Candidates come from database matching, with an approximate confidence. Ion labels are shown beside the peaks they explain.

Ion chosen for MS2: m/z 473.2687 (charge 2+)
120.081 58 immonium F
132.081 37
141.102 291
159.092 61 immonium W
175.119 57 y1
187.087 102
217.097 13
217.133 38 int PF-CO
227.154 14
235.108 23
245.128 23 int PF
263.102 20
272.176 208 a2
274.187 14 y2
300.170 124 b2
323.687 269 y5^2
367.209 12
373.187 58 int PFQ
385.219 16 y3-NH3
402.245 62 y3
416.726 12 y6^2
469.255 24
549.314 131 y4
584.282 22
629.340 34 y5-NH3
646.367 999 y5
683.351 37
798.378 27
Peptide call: LWPFQVR, 0.99
Elemental formula: C47H68N12O9; Monoisotopic mass: 944.5232 Da; Precursor error: -0.4 ppm; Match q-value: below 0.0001

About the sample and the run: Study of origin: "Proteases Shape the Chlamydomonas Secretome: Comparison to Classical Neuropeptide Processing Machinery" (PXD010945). Species of origin: Chlamydomonas reinhardtii. Recorded for this sample: material: soluble secretome of mating gametes; extract: SDS-PAGE gel slice, tryptic digest. Protease used: trypsin. Which instrument? Orbitrap Fusion.